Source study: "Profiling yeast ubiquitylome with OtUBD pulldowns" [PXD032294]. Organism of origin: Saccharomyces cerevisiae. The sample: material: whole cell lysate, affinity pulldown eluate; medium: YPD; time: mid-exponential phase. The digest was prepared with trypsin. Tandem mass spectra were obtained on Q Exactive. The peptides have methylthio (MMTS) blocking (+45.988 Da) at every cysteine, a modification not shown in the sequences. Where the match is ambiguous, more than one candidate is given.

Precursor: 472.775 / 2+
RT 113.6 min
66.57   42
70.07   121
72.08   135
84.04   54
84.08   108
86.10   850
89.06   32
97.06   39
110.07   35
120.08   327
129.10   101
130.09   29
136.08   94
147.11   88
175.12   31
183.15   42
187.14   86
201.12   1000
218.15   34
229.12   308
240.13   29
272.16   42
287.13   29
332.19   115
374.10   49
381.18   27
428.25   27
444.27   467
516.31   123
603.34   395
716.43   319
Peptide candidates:
  DLLSALNAK | 0.99
PTMs: none
Formula: C41H73N11O14
Monoisotopic mass: 943.5338 Da
Explained intensity: 68%
Cleavages seen: 6 of 8
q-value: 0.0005
Measured neutral mass: 943.535 Da
Peak labels: {"147.11": "y1", "218.15": "y2", "332.19": "y3", "516.31": "y5", "603.34": "y6", "716.43": "y7", "229.12": "b2", "129.10": "y1-H2O", "130.09": "y1-NH3", "201.12": "a2", "272.16": "LSA internal", "84.08": "immonium K-NH3", "86.10": "immonium L/I"}